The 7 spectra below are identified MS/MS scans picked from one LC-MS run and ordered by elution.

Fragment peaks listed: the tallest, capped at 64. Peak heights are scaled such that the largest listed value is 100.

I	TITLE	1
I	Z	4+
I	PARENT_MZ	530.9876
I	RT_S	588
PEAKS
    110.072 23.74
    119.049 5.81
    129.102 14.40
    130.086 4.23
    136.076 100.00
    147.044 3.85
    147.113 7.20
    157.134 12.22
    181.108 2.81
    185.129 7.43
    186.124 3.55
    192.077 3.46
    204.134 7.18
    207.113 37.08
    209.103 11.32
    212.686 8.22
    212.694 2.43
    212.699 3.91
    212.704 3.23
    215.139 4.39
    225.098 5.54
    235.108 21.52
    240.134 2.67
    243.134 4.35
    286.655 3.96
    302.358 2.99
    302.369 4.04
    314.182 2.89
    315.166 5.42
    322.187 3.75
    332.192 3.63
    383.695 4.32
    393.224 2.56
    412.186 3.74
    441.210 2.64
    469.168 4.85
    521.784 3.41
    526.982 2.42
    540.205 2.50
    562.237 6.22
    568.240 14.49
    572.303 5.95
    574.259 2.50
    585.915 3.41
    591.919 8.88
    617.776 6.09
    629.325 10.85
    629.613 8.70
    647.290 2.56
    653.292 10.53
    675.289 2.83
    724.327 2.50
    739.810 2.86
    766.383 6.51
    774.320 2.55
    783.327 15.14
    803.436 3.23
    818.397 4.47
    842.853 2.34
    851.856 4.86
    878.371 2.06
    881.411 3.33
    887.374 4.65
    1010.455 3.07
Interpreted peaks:
- y1 +K, 147.113
- y2 +G, 204.134
- y3 +Q, 332.192
- y5 +PE[Methyl], 572.303
- y5(2+), 286.655
- y6 +G, 629.325
- y6(2+), 315.166
- y7 +H, 766.383
- y7(2+), 383.695
- y8 +D, 881.411
- y8(2+), 441.210
- y9 +E, 1010.455
- y10(2+) +H, 574.259
- y11(2+) +S, 617.776
- y11(3+), 412.186
- y12(2+) +D, 675.289
- y13(2+) +E, 739.810
- y14(2+) +S, 783.327
- y15(2+) +H, 851.856
- y15(3+), 568.240
- y16(3+) +A, 591.919
- y17(3+) +I, 629.613
- y18(3+) +A, 653.292
- b2 +YA, 235.108
- y1-18, 129.102
- y1-17, 130.086
- y2-18, 186.124
- y3-18, 314.182
- y14-18(2+), 774.320
- y15-18(2+), 842.853
- y16-18(2+), 878.371
- a2, 207.113
- internal AI-28, 157.134
- internal AH-28, 181.108
- internal AI, 185.129
- internal AH, 209.103
- internal HS, 225.098
- internal IAH, 322.187
- internal AIAH, 393.224
- internal HSED, 469.168
- imm(H), 110.072
- imm(Y), 136.076
Peptide candidates:
#1 YAIAHSEDSHEDHGPE[Methyl]QGK 0.90
Matched intensity: 83% | Stretches of unproven order: P15-E16

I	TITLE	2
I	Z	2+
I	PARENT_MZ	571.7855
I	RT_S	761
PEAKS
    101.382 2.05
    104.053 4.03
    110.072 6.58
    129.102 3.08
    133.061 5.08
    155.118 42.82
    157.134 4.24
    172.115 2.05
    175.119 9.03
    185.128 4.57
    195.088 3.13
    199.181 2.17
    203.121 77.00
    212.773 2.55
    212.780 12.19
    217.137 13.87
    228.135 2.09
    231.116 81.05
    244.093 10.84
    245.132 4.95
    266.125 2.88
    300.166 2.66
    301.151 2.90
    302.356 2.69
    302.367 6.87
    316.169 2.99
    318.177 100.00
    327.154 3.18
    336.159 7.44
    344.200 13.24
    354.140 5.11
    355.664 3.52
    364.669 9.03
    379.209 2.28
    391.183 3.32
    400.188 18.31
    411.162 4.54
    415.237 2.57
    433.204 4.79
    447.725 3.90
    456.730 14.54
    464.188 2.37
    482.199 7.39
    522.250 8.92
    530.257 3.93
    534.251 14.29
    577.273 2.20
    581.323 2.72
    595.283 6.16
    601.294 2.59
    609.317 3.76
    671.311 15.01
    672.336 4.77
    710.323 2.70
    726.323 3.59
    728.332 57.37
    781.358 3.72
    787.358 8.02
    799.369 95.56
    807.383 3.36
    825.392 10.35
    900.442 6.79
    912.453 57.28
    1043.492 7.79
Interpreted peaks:
- y1 +R, 175.119
- y2 +E[Methyl], 318.177
- y3 +D, 433.204
- y4 +T, 534.251
- y5 +H, 671.311
- y5(2+), 336.159
- y6 +G, 728.332
- y6(2+), 364.669
- y7 +A, 799.369
- y7(2+), 400.188
- y8 +I, 912.453
- y8(2+), 456.730
- y9 +M, 1043.492
- y9(2+), 522.250
- b2 +VM, 231.116
- b3 +I, 344.200
- b4 +A, 415.237
- b6 +GH, 609.317
- b8 +TD, 825.392
- y2-18, 300.166
- y2-17, 301.151
- y5-18(2+), 327.154
- y6-18, 710.323
- y6-18(2+), 355.664
- y7-18, 781.358
- y7-18(2+), 391.183
- y8-18(2+), 447.725
- b8-18, 807.383
- a2, 203.121
- a6, 581.323
- internal IA-28, 157.134
- internal IA, 185.128
- internal GH, 195.088
- internal MI-28, 217.137
- internal MI, 245.132
- internal AGH, 266.125
- internal MIA, 316.169
- internal HTD, 354.140
- internal IAGH, 379.209
- internal GHTD, 411.162
- imm(M), 104.053
- imm(H), 110.072
Peptide candidates:
#1 VMIAGHTDE[Methyl]R 0.90
Matched intensity: 83% | Stretches of unproven order: none

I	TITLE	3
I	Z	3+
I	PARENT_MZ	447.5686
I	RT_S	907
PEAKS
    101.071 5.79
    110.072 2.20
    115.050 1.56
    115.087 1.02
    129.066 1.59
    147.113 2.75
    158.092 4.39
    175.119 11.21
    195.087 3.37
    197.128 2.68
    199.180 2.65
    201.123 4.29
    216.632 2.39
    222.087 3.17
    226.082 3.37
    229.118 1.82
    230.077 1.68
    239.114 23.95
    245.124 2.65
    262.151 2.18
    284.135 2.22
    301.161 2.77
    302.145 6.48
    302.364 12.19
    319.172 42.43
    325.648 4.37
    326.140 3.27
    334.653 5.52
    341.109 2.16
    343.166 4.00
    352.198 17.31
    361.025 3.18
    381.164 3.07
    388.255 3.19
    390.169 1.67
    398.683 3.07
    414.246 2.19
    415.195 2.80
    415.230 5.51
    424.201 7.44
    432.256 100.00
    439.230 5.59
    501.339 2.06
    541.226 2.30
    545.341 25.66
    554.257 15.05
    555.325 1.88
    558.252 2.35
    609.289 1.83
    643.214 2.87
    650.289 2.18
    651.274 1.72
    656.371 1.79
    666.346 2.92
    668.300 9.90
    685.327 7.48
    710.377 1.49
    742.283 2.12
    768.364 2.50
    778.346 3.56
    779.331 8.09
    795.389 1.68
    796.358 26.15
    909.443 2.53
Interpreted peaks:
- y1 +R, 175.119
- y2 +S, 262.151
- y3 +G, 319.172
- y4 +I, 432.256
- y4(2+), 216.632
- y5 +I, 545.341
- b2 +TH, 239.114
- b3 +I, 352.198
- b4 +S, 439.230
- b5 +D, 554.257
- b6 +N, 668.300
- b6(2+), 334.653
- b7 +Q, 796.358
- b7(2+), 398.683
- b8 +I, 909.443
- y1-17, 158.092
- y2-17, 245.124
- y3-18, 301.161
- y3-17, 302.145
- y4-18, 414.246
- y4-17, 415.230
- y6-17, 656.371
- b6-18, 650.289
- b6-17, 651.274
- b6-18(2+), 325.648
- b6-17(2+), 326.140
- b7-18, 778.346
- b7-17, 779.331
- b7-17(2+), 390.169
- a7, 768.364
- internal IS, 201.123
- internal DN, 230.077
- imm(Q), 101.071
- imm(H), 110.072
Peptide candidates:
#1 THISDNQIIGSR 0.99
Matched intensity: 79% | Stretches of unproven order: T1-H2

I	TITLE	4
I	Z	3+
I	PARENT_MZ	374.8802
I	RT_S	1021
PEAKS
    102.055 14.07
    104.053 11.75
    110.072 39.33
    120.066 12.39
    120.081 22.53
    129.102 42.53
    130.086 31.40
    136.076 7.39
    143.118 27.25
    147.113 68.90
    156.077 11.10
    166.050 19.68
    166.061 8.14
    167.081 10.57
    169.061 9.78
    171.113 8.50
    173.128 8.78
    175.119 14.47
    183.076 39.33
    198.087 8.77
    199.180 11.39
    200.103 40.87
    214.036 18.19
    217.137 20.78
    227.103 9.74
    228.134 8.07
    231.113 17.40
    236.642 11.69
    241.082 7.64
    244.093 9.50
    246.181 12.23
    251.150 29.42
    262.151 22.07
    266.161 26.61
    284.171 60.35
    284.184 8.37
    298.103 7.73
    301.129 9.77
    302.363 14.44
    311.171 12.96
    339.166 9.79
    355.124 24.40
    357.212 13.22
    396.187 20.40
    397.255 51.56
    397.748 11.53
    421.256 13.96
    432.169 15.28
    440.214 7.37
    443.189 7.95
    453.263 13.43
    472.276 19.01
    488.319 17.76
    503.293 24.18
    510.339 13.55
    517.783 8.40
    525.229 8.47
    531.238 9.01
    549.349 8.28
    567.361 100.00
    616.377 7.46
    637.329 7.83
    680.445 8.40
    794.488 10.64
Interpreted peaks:
- y1 +K, 147.113
- y2 +H, 284.171
- y3 +I, 397.255
- y4 +I, 510.339
- y5 +G, 567.361
- y5(2+), 284.184
- y6 +L, 680.445
- y8 +GG, 794.488
- y8(2+), 397.748
- b2 +AQ, 200.103
- b5 +EGG, 443.189
- y1-18, 129.102
- y1-17, 130.086
- y2-18, 266.161
- y9-18(2+), 453.263
- y10-17(2+), 517.783
- b2-17, 183.076
- internal GL-28, 143.118
- internal GL, 171.113
- internal GGL, 228.134
- internal EGG, 244.093
- internal IH, 251.150
- internal GIIH, 421.256
- imm(E), 102.055
- imm(H), 110.072
Peptide candidates:
#1 AQEGGLGIIHK 0.99
Matched intensity: 57% | Stretches of unproven order: A1-Q2

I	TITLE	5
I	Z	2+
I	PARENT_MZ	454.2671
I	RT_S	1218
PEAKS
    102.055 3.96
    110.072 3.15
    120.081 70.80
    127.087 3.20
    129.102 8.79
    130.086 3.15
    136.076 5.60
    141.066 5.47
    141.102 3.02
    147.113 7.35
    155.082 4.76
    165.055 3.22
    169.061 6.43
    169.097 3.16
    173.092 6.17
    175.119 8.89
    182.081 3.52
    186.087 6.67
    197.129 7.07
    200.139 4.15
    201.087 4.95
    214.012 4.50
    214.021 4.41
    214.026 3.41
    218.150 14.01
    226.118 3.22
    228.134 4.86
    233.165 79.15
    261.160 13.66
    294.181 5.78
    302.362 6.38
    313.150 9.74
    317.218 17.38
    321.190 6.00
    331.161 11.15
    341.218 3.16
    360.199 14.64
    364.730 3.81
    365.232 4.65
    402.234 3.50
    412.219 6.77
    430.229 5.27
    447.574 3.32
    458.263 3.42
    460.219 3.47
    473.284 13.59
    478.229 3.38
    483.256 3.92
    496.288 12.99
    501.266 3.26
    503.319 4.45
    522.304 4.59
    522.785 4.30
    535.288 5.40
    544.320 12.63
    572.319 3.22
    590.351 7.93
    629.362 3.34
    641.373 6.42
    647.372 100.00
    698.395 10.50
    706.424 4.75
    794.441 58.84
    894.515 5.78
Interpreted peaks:
- y1 +K, 147.113
- y2 +A, 218.150
- y3 +V, 317.218
- y5 +SV, 503.319
- y6 +S, 590.351
- y7 +G, 647.372
- y8 +F, 794.441
- b2 +IF, 261.160
- y1-18, 129.102
- y1-17, 130.086
- y2-18, 200.139
- y7-18, 629.362
- a2, 233.165
- internal GSSV, 331.161
- imm(F), 120.081
Peptide candidates:
#1 IFGSSVVAK 0.99
Matched intensity: 60% | Stretches of unproven order: S5-V6

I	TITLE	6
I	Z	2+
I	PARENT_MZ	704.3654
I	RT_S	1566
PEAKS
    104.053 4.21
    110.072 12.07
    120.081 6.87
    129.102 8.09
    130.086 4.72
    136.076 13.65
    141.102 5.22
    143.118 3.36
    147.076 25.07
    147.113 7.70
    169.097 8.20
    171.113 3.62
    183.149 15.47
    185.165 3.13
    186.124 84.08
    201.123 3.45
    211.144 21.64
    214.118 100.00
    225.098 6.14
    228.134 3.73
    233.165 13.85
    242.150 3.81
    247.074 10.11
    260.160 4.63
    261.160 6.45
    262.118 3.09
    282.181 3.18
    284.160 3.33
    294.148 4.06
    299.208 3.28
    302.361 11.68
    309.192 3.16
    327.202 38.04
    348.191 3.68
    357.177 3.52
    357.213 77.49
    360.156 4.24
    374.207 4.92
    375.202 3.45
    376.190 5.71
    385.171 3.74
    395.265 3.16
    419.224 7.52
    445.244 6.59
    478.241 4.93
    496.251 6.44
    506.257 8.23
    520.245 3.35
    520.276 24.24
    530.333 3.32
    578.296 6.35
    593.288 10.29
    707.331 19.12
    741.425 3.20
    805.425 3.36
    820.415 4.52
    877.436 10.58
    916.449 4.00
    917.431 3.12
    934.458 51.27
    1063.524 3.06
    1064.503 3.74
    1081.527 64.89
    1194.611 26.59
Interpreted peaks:
- y1 +K, 147.113
- y4 +GNT, 419.224
- y5 +S, 506.257
- y6 +S, 593.288
- y7 +N, 707.331
- y8 +I, 820.415
- y9 +G, 877.436
- y10 +G, 934.458
- y11 +F, 1081.527
- y12 +I, 1194.611
- b2 +NV, 214.118
- b3 +I, 327.202
- y1-18, 129.102
- y1-17, 130.086
- y10-18, 916.449
- y10-17, 917.431
- y11-18, 1063.524
- y11-17, 1064.503
- b3-18, 309.192
- a2, 186.124
- a3, 299.208
- internal GI-28, 143.118
- internal GI, 171.113
- internal IN, 228.134
- internal IF-28, 233.165
- internal IF, 261.160
- internal FGG, 262.118
- internal IFGG, 375.202
- imm(F), 120.081
Peptide candidates:
#1 NVIFGGINSSGNTK 0.99
Matched intensity: 61% | Stretches of unproven order: N1-V2, G11-T13

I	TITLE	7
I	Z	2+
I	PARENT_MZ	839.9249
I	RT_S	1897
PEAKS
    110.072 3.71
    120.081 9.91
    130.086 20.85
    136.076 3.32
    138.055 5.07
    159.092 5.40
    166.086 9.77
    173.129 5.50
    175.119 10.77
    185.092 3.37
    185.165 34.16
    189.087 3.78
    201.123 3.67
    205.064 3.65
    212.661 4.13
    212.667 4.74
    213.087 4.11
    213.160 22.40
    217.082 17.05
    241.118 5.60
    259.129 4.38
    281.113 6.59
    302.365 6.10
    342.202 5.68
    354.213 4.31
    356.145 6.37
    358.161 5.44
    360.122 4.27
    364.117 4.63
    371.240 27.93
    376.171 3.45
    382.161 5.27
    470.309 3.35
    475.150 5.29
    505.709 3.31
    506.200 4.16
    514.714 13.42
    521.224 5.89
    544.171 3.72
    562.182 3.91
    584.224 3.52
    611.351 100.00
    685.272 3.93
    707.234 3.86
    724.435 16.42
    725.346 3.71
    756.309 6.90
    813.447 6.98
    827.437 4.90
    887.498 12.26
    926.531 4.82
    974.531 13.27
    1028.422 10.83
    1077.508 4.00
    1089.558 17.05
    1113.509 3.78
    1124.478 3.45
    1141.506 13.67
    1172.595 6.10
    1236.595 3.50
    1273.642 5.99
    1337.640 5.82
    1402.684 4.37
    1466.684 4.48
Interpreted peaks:
- y1 +R, 175.119
- y3 +PV, 371.240
- y5 +PE[Methyl], 611.351
- y6 +I, 724.435
- y7 +Y, 887.498
- y8 +S, 974.531
- y9 +D, 1089.558
- y10 +M[Oxidation], 1236.595
- y11 +T, 1337.640
- y12 +E, 1466.684
- b2 +LV, 213.160
- b3 +E, 342.202
- y3-17, 354.213
- y10-64, 1172.595
- y11-64, 1273.642
- y12-64, 1402.684
- a2, 185.165
- internal PE[Methyl], 241.118
- internal TM[Oxidation]D, 364.117
- imm(Y), 136.076
Peptide candidates:
#1 LVETM[Oxidation]DSYIPE[Methyl]PVR 0.90
Matched intensity: 54% | Stretches of unproven order: L1-V2, P10-E11, P12-V13

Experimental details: The sample material stems from Legionella pneumophila. The study asks how transmembrane-domain effectors of Legionella pneumophila are secreted by the type IVb (Dot/Icm) secretion system. Bacterial crude membranes were separated on a sucrose density gradient into 12 fractions, and fractions were analysed by in-gel digestion and LC-MS/MS to profile effector localisation. Some inner membrane samples were urea-extracted before analysis. The sample was digested using trypsin. How were the spectra acquired? On Q Exactive, using HCD.